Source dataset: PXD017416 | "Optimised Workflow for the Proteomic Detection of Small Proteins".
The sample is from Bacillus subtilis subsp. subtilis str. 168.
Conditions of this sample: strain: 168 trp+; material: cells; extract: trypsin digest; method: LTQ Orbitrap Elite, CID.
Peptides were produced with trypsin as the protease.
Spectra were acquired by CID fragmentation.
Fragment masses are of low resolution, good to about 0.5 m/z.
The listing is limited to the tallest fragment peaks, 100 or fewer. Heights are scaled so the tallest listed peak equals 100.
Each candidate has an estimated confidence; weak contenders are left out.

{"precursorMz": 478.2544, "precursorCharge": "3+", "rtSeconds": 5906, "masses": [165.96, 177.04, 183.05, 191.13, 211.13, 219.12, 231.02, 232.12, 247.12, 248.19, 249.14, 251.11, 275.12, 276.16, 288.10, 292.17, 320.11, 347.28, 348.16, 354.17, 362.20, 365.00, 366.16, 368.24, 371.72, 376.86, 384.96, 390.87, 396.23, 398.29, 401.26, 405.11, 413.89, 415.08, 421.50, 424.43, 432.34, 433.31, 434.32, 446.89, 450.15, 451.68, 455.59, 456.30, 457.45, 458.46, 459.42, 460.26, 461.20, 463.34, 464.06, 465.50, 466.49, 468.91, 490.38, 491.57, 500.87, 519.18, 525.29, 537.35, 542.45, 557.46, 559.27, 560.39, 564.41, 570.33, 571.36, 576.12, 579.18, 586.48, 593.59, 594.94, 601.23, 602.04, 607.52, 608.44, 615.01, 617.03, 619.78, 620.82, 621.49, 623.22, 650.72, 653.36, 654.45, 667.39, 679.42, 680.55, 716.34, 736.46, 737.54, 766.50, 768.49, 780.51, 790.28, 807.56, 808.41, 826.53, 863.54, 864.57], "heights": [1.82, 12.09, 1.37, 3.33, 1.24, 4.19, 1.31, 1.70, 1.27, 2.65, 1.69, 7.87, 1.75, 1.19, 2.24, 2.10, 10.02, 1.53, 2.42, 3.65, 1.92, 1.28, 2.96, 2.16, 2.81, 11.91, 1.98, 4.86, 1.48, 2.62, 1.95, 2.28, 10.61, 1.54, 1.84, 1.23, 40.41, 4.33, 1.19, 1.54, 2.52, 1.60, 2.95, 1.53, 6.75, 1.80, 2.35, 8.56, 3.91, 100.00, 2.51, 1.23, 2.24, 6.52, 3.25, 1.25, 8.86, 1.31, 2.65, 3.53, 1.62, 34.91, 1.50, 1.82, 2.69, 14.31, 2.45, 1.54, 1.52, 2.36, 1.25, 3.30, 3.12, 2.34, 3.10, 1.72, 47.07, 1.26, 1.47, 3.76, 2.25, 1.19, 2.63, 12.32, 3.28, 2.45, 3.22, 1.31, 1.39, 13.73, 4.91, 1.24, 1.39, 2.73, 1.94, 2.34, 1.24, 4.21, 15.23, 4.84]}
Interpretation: (+57.02)-FDIHPIYITEK
Probability: 0.85
Mods: carbamidomethylation on the N-terminus
Calculated mass: 1431.7398 Da
Error: +1.1 ppm
Share of listed intensity explained: 59%
Backbone bonds with an ion: 7 of 10
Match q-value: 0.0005
Stretches of unproven order: I8-K11
Fragment annotation: 177.04: a1 | 292.17: a2 | 320.11: b2 | 390.87: b6^2 | 432.34: y7^2 | 463.34: b7-H2O^2 | 490.38: y4 | 491.57: y4 iso1 | 500.87: y8^2 | 557.46: y9^2 | 570.33: b4 | 571.36: b4 iso1 | 615.01: y10^2 | 653.36: y5 | 654.45: y5 iso1 | 667.39: b5 | 780.51: b6 | 863.54: y7 | 864.57: y7 iso1